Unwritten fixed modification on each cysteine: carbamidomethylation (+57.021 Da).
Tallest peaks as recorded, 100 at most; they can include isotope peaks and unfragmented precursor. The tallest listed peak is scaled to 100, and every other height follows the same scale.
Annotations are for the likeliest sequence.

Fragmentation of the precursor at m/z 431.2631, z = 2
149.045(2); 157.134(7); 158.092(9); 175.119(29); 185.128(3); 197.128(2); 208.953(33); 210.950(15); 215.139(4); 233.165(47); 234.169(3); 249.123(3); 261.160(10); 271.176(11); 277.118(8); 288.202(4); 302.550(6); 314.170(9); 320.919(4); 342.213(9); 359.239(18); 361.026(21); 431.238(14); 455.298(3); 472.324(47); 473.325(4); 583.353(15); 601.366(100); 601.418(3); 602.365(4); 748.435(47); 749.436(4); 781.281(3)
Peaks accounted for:
- y1, 175.12
- y2, 288.20
- y3, 359.24
- y4, 472.32
- y5, 601.37
- y6, 748.44
- b2, 261.16
- y1-17, 158.09
- y2-17, 271.18
- y3-17, 342.21
- y4-17, 455.30
- y5-18, 583.35
- a2, 233.17
- int(IA-28), 157.13
- int(IA), 185.13
- int(FE-28), 249.12
- int(FE), 277.12
- int(EIA), 314.17
- a2 iso1, 234.17
- y4 iso1, 473.33
- y5 iso1, 602.37
- y6 iso1, 749.44
Sequences that fit:
  LFEIALR, probability 0.99
Calculated mass: 860.5120 Da; Mass error: -0.4 ppm; From protein: 26S proteasome non-ATPase regulatory subunit 11 (KK1_009372, A0A151TT09); Location: 300-306; Taxon: Cajanus cajan; Precursor neutral mass: 860.512 Da

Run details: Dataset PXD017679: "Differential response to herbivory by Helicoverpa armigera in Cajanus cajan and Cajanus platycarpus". The sample was taken from Cajanus cajan. Experimental condition: material: leaf. Protein cleavage by trypsin. Instrument = Q Exactive HF.